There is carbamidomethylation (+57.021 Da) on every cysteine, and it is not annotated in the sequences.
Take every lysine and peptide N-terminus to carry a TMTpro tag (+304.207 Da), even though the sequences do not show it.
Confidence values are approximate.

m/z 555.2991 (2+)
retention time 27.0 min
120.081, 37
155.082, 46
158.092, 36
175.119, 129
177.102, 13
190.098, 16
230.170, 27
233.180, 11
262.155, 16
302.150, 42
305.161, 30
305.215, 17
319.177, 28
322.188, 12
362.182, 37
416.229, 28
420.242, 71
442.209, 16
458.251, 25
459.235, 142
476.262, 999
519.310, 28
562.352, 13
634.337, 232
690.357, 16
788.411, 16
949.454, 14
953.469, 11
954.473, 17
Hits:
1. DVDPGFR, 95%
Modified residues: only the fixed ones; Elemental formula: C43[13C]7H77N11[15N]2O15; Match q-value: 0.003; Protein match: Myb-binding protein 1A (Mybbp1a, O35821)
Fragment assignments: 175.119 y1, 322.188 y2, 476.262 y4, 690.357 y6, 420.242 b1, 519.310 b2, 634.337 b3, 788.411 b5, 158.092 y1-NH3, 305.161 y2-NH3, 362.182 y3-NH3, 458.251 y4-H2O, 459.235 y4-NH3, 155.082 int. PG, 302.150 int. PGF, 120.081 imm(F), 305.215 tag ion

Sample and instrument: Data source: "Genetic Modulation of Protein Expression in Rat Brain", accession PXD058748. The sample comes from Rattus norvegicus. Sample conditions: material: whole brain. Protein digestion was performed with trypsin. These are HCD spectra acquired on Orbitrap Fusion.